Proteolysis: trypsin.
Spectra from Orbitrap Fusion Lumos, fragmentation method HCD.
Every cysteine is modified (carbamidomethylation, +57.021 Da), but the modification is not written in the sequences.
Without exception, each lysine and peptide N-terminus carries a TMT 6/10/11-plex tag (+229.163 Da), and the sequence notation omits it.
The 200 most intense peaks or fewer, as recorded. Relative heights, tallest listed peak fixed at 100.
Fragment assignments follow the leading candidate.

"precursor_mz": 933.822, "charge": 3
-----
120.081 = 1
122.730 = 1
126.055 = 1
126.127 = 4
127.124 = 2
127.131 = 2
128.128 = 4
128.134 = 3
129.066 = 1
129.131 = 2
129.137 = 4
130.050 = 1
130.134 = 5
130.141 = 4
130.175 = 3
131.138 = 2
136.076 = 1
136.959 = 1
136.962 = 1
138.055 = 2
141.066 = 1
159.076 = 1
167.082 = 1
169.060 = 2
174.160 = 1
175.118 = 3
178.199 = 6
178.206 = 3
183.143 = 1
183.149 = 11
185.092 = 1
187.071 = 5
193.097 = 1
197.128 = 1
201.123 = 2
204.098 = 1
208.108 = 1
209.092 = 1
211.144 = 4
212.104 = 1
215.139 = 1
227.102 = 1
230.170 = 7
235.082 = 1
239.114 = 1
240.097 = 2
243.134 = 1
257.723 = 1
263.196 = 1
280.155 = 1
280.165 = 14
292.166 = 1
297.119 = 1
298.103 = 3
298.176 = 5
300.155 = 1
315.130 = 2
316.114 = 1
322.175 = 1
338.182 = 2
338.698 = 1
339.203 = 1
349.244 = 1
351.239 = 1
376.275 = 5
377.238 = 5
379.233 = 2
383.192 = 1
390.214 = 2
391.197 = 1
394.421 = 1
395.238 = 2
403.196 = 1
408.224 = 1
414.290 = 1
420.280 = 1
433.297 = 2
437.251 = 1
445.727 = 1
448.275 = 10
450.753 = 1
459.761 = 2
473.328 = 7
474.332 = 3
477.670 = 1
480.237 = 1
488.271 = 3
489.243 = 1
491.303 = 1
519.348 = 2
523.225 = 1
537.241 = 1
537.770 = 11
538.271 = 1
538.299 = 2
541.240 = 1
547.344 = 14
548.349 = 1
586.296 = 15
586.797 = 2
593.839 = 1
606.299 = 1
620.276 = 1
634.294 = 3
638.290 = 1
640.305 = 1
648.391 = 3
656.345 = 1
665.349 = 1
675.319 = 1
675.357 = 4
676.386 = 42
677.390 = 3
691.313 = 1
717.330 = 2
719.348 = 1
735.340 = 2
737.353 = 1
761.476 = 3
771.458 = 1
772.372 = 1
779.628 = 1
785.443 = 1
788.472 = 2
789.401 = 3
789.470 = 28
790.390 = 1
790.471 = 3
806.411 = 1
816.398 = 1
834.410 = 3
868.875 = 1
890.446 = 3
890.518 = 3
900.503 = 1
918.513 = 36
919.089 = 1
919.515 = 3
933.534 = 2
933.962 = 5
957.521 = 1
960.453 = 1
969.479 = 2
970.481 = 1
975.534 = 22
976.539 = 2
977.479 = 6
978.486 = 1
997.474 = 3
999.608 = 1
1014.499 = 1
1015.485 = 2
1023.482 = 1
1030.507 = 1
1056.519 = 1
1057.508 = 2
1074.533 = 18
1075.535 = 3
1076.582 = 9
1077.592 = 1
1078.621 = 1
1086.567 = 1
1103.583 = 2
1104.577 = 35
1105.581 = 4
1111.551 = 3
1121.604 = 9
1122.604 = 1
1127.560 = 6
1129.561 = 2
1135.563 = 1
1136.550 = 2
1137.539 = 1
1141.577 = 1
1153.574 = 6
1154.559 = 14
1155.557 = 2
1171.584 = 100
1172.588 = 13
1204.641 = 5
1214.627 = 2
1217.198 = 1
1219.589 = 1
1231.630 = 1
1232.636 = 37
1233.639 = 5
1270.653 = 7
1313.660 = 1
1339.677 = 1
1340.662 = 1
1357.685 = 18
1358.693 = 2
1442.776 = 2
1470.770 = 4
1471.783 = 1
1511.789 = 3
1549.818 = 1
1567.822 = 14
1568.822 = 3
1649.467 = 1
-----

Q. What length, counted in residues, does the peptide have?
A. 23 residues.

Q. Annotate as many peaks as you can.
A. Imm-F = 120.081, tag reporter = 126.127, tag reporter = 127.124, tag reporter = 127.131, tag reporter = 128.128, tag reporter = 128.134, tag reporter = 129.131, tag reporter = 129.137, tag reporter = 130.134, tag reporter = 130.141, tag reporter = 131.138, Imm-Y = 136.076, int. EG-CO = 159.076, int. PS-H2O = 167.082, int. EG-H2O = 169.060, y1 = 175.118, int. PI-CO = 183.149, int. PS = 185.092, int. EG = 187.071, int. VP = 197.128, int. IS = 201.123, int. PI = 211.144, int. EL-CO = 215.139, cleaved tag = 230.170, int. HT = 239.114, int. EL = 243.134, int. PIS-H2O = 280.165, int. GEQ-H2O = 297.119, int. EGE-H2O = 298.103, int. PIS = 298.176, int. AVE = 300.155, int. GEQ = 315.130, int. EGE = 316.114, y2 = 338.182, int. QPI = 339.203, a1 = 349.244, b1 = 377.238, int. PPST = 383.192, a2 = 420.280, y3 = 437.251, y7 2+ = 445.727, b2 = 448.275, y8-H2O 2+ = 480.237, y8 2+ = 489.243, a3 = 519.348, int. PSTNH = 537.241, y9 2+ = 537.770, y9 2+ 13C = 538.271, y4 = 538.299, b3 = 547.344, b3 13C = 548.349, y10 2+ = 586.296, y10 2+ 13C = 586.797, int. PPSTNH = 634.294, int. PSTNHT = 638.290, a4 = 648.391, y5 = 675.357, b4 = 676.386, b4 13C = 677.390, a5 = 761.476, b5-H2O = 771.458, y6-NH3 = 772.372, y6 = 789.401, b5 = 789.470, b5 13C = 790.471, y7 = 890.446, a6 = 890.518, b6-H2O = 900.503, b6 = 918.513, b6 13C = 919.515, b7-H2O = 957.521, y8-NH3 = 960.453, b7 = 975.534, b7 13C = 976.539, y8 = 977.479, y8 13C = 978.486, y9-H2O = 1056.519, y9-NH3 = 1057.508, y9 = 1074.533, y9 13C = 1075.535, a8 = 1076.582, a8 13C = 1077.592, b8-H2O = 1086.567, b8 = 1104.577, b8 13C = 1105.581, y10-H2O = 1153.574, y10-NH3 = 1154.559, y10-NH3 13C = 1155.557, y10 = 1171.584, y10 13C = 1172.588, a9 = 1204.641, b9-H2O = 1214.627, b21 2+ = 1231.630, b9 = 1232.636, b9 13C = 1233.639, y11 = 1270.653, y12-H2O = 1339.677, y12-NH3 = 1340.662, y12 = 1357.685, y12 13C = 1358.693, b11 = 1442.776, y13 = 1470.770, y13 13C = 1471.783, b12-H2O = 1511.789, y14-H2O = 1549.818, y14 = 1567.822, y14 13C = 1568.822

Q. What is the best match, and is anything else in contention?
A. FAVELEGEQPISVPPSTNHTVYR, 0.99

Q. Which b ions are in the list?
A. b1, b2, b3, b4, b5, b6, b7, b8, b9, b11 and b21.

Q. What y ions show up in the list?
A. y1, y2, y3, y4, y5, y6, y7, y8, y9, y10, y11, y12, y13 and y14.